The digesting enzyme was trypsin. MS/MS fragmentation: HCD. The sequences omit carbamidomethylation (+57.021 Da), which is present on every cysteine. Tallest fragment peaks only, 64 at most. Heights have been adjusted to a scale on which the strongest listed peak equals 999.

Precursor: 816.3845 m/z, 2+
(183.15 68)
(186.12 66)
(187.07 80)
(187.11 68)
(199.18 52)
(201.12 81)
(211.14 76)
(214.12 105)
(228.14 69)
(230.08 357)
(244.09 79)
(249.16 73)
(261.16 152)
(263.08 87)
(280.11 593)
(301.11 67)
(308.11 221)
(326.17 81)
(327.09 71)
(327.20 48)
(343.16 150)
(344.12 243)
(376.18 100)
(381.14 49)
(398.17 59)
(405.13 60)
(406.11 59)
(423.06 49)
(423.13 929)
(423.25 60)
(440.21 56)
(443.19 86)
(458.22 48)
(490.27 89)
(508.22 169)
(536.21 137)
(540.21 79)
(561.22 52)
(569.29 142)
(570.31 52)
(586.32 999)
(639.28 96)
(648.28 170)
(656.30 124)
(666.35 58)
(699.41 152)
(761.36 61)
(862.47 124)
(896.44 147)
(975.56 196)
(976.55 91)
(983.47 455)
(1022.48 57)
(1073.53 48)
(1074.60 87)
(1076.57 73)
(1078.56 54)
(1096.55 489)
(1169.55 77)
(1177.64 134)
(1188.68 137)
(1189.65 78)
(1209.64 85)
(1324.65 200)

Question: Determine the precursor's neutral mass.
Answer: The expression (m/z − 1.00728) × 2 evaluates to 1630.754 Da.

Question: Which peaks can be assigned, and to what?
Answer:
423.25: y3
666.35: y5
896.44: y7
983.47: y8
1096.55: y9
1209.64: y10
1324.65: y11
308.11: b2
423.13: b3
536.21: b4
440.21: y7-NH3^2
1078.56: y9-H2O
405.13: b3-H2O
280.11: a2
508.22: a4

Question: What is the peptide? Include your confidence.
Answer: CFDILSTENEYIK
Chance of being right: 99%
Further peaks fit a co-eluting peptide: DNNVNVIYIPLDNK (2+, m/z 815.93): b2 230.08, y2 261.16, b3 344.12, y3 376.18, b4 443.19, y5 586.32, b6 656.30, y6 699.41, y7 862.47, y8 975.56